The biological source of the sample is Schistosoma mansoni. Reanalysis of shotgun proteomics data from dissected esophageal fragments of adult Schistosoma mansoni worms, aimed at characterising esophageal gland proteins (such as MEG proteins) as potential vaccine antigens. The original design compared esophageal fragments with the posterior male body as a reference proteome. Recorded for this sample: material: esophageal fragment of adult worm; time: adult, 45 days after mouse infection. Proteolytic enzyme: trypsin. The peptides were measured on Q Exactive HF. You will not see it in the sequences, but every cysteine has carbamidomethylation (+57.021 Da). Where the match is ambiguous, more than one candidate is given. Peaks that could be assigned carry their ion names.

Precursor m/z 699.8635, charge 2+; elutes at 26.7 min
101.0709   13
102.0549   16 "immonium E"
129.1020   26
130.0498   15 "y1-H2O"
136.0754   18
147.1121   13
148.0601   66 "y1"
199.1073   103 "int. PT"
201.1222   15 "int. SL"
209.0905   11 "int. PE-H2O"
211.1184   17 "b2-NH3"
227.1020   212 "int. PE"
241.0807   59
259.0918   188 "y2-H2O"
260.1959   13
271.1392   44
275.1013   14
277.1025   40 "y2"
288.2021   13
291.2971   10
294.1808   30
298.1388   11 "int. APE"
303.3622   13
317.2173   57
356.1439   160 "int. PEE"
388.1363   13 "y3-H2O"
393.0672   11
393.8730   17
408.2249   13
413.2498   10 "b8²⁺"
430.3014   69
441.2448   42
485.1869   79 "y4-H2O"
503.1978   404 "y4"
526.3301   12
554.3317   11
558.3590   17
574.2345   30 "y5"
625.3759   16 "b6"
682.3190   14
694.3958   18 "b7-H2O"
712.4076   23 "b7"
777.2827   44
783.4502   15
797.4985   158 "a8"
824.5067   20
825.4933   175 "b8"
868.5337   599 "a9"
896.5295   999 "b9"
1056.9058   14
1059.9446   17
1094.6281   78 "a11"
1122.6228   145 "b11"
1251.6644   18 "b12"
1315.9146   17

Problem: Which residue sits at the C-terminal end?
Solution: E, glutamate.

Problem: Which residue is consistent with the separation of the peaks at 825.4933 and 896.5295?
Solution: Observed difference: 71.0362. Matching residue: alanine (A). Residue mass: 71.0371.

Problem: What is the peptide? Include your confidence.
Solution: ARKPTASLAPEEE
Estimated confidence: very high, 99%
Alternatives: none close

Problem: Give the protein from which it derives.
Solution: Paramyosin (A0A3Q0KIP4), residues 1934 to 1946; it is shared, with other genes numbering 1.

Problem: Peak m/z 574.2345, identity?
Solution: m/z 574.2345 is y5: the last 5 residues (APEEE), charge 1+.